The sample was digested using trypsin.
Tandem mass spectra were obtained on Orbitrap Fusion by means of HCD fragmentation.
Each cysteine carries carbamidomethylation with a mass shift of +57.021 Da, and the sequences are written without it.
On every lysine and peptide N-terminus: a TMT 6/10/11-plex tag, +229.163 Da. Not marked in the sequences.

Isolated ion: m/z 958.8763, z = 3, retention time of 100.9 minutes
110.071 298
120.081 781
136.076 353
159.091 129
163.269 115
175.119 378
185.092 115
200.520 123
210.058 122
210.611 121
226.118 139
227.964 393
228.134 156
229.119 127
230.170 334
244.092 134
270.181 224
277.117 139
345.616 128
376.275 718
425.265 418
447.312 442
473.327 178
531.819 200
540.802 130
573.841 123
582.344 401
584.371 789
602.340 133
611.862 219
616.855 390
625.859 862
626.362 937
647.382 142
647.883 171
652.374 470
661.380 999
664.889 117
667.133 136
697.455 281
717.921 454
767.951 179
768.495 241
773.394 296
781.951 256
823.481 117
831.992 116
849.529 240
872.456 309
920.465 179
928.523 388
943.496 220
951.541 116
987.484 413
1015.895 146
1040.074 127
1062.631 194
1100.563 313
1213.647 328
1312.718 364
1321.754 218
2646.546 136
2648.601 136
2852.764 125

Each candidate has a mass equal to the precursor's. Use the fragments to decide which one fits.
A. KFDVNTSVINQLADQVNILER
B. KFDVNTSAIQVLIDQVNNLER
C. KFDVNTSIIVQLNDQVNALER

The answer is B. Matched ions (b and y): 7 for A, 16 for B and 7 for C.

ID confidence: 0.99
Fragment matches: 661.38 b8++ | 626.36 b7++ iso1 | 625.86 b7++ | 120.08 imm F | 652.37 b8-H2O++ | 717.92 b9++ | 425.27 b3++ | 987.48 y8 | 582.34 b6++ | 616.86 b7-H2O++ | 175.12 y1 | 1312.72 y11 | 230.17 cleaved tag | 1213.65 y10 | 1100.56 y9 | 872.46 y7 | 781.95 b10++ | 849.53 b3 | 1321.75 b8 | 531.82 b5++ | 1062.63 b5 | 228.13 internal-QV | 244.09 internal-DQ | 229.12 internal-ID